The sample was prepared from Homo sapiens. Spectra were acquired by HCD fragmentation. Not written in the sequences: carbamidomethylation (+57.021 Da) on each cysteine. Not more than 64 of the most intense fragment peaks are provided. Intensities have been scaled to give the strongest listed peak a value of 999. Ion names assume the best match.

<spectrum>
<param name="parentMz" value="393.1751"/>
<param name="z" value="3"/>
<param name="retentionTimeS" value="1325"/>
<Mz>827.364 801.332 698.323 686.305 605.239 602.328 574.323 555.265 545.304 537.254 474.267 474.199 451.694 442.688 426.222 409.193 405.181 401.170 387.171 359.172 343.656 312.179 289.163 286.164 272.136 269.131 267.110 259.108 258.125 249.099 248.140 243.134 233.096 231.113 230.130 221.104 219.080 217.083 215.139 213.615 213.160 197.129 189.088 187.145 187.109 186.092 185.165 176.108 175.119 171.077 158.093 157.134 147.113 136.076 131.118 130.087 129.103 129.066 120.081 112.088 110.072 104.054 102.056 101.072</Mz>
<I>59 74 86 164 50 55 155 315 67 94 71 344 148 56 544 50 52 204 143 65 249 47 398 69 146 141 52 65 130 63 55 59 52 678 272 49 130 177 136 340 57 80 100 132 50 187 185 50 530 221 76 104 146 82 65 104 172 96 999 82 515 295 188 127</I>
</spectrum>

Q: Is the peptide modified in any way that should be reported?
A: No, there is none to report.

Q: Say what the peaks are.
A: 120.081 -> imm F | 426.222 -> y3+ | 175.119 -> y1+ | 110.072 -> imm H | 289.163 -> y2+ | 474.199 -> b4-H2O+ | 213.615 -> y3++ | 555.265 -> y4+ | 104.054 -> imm M | 343.656 -> y5++ | 401.170 -> y6++ | 102.056 -> imm E | 217.083 -> int. TD | 686.305 -> y5+ | 451.694 -> y7++ | 272.136 -> y2-NH3+ | 387.171 -> p-H2O+++ | 269.131 -> y4-H2O++ | 258.125 -> b2-H2O+ | 101.072 -> a1+ | 189.088 -> int. TD-CO | 537.254 -> y4-H2O+ | 112.088 -> imm R-NH3 | 158.093 -> y1-NH3+ | 801.332 -> y6+ | 359.172 -> b3-H2O+ | 259.108 -> b2-NH3+ | 249.099 -> int. EH-H2O | 442.688 -> y7-H2O++ | 248.140 -> a2+ | 267.110 -> int. EH | 409.193 -> y3-NH3+ | 605.239 -> b5-H2O+

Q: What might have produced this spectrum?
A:
* QFTDMEHNR, firm

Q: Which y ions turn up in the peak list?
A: y1, y2, y3, y4, y5, y6 and y7.

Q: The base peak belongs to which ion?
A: That peak, m/z 120.081, is imm F: the immonium ion of phenylalanine.

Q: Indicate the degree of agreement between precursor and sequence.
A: Error +4.5 ppm vs. calculated m/z 393.1733.